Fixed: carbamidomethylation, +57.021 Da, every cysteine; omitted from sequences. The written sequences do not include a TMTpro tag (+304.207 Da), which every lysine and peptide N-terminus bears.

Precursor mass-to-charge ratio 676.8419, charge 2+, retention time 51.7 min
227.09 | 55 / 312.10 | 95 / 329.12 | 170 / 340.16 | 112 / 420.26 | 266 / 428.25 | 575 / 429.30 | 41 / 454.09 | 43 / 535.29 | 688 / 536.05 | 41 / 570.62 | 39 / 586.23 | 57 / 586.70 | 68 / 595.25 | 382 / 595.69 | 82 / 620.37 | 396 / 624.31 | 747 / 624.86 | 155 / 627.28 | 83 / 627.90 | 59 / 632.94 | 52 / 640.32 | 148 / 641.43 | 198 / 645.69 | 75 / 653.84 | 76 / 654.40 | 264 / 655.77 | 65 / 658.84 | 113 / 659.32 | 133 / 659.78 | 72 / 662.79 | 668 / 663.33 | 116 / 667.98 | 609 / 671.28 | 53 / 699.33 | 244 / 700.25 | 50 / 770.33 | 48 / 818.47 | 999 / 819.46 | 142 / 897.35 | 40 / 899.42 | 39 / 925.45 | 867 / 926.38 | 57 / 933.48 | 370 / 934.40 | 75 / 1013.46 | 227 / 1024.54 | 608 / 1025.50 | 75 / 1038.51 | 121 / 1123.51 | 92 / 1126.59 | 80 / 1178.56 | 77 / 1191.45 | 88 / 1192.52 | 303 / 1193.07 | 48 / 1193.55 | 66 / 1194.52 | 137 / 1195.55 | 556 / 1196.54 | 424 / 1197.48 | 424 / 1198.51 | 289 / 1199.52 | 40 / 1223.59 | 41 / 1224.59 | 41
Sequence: DDFGGEVPGR, 99%
Calculated mass: 1351.6693 Da
Precursor mass error: -0.0 ppm
Bond coverage: 6 of 9
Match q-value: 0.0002
From protein: Endonuclease III (nth, A0A291QCQ4)
Protein's organism: Streptomyces formicae
Measured neutral mass: 1351.669 Da
Matched peaks:
329.12	y(3)
428.25	y(4)
671.28	y(7)
818.47	y(8)
933.48	y(9)
420.26	b(1)
535.29	b(2)
925.45	b(6)
1024.54	b(7)
1178.56	b(9)
312.10	y(3)-NH3
654.40	a(3)
897.35	a(6)
667.98	precursor-H2O(2+)
429.30	y(4) isotope
819.46	y(8) isotope
926.38	b(6) isotope
934.40	y(9) isotope
1025.50	b(7) isotope

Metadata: The sample is from Streptomyces formicae. Conditions of this sample: material: whole-cell biomass; medium: SFM agar; time: 5 days growth. Proteolytic enzyme: trypsin. MS/MS on Orbitrap Eclipse, fragmentation by CID. Fragment masses are of low resolution, good to about 0.5 m/z.